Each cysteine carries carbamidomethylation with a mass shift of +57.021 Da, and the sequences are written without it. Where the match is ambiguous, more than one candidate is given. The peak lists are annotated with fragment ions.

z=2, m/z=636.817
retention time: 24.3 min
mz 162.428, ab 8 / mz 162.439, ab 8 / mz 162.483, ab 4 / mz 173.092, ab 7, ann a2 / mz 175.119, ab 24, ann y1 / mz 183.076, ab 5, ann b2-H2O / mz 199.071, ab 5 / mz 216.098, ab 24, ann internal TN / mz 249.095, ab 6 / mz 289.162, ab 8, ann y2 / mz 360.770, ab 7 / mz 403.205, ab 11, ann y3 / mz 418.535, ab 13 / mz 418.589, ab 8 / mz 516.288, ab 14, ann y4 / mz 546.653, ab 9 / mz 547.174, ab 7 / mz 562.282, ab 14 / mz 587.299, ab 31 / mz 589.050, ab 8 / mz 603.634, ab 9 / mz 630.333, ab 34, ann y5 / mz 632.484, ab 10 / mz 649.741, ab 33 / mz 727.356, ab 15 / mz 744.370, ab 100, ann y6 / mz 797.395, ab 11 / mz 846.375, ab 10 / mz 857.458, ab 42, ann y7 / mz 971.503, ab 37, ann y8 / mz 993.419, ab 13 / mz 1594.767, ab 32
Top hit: EATNLNNLNNR
Assignment confidence: 0.99
Next best: none in contention
Formula: C50H85N19O20; Monoisotopic mass: 1271.6218 Da; Intensity explained: 54%; Bond coverage: 8 of 10; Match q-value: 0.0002; From protein: Pleckstrin homology domain-containing family O member 2-like (LOC113051965, A0A6P6KLH5); Precursor neutral mass: 1271.619 Da

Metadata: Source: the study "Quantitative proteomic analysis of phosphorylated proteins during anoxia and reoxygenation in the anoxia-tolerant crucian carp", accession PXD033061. Sample species: Carassius carassius. Recorded for this sample: material: brain; extract: phosphopeptides (TiO2 enrichment). Protein cleavage by trypsin. Instrument = Q Exactive.